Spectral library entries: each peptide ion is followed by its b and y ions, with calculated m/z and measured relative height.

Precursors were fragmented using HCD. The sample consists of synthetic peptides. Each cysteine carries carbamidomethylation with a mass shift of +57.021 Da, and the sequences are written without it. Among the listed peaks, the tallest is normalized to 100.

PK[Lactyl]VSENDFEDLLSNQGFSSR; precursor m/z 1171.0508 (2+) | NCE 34
298.176 = 100 b2
882.406 = 39 y8
175.119 = 39 y1
397.245 = 38 b3
995.490 = 32 y9
1499.713 = 25 y13
1108.575 = 25 y10
1352.644 = 25 y12
1944.857 = 19 y17
795.374 = 13 y7
1614.740 = 13 y14
1223.601 = 11 y11
553.273 = 11 y5
681.331 = 10 y6

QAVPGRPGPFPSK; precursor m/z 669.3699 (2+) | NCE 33
1039.568 = 100 y10
200.103 = 26 b2
520.288 = 26 y10++
299.171 = 21 b3
331.198 = 18 y3
1138.637 = 13 y11
147.113 = 8 y1
1007.542 = 7 b10
942.516 = 5 y9
729.393 = 5 y7
1209.674 = 4 y12
569.822 = 4 y11++
234.145 = 4 y2
609.347 = 2 b6
305.177 = 1 b6++
596.317 = 1 b12++

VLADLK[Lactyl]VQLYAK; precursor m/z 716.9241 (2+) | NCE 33
213.160 = 100 b2
1220.688 = 82 y10
721.424 = 63 y6
921.540 = 46 y7
1149.651 = 44 y9
622.356 = 44 y5
381.213 = 42 y3
494.297 = 36 y4
147.113 = 33 y1
1034.625 = 27 y8
218.150 = 27 y2
399.224 = 23 b4
284.197 = 7 b3
1333.773 = 6 y11
512.308 = 5 b5
517.816 = 5 y8++
461.274 = 4 y7++